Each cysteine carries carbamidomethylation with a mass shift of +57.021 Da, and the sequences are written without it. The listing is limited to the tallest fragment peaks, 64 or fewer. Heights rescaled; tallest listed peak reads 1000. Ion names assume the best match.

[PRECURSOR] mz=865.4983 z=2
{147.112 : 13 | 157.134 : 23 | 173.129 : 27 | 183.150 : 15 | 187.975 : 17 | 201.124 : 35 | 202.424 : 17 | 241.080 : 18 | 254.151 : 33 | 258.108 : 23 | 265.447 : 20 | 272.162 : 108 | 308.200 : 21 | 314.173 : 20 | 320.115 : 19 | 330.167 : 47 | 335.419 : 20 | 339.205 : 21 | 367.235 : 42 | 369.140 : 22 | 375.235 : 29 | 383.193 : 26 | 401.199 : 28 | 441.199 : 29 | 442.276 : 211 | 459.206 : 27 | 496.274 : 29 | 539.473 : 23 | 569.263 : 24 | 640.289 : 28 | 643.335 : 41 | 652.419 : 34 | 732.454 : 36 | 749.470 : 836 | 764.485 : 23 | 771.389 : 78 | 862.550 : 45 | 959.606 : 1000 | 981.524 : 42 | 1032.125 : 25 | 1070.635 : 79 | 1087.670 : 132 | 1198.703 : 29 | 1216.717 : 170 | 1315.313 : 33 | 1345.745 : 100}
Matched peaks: y9 (959.606), y7 (749.470), y4 (442.276), y11 (1216.717), y10 (1087.670), b3 (272.162), y12 (1345.745), y10-NH3 (1070.635), b7 (771.389), internal SLE (330.167), y8 (862.550), b9 (981.524), b4-H2O (367.235), b6 (643.335), y7-NH3 (732.454), internal LS (201.124), y6 (652.419), b3-H2O (254.151), b5-H2O (496.274), y11-H2O (1198.703), internal LS-CO (173.129), internal SLEE (459.206), a2 (157.134), internal EQ (258.108), internal QPL (339.205), internal PLP (308.200)
Peptide matches:
1) ALSLEEQPLPPLPLGR | 0.99
Mods: none
Calculated monoisotopic mass: 1728.9774 Da
Share of listed intensity explained: 88%
Bonds covered: 9 of 15
Measured neutral mass: 1728.982 Da

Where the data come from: Sample organism: Homo sapiens. The peptide ions were fragmented by HCD.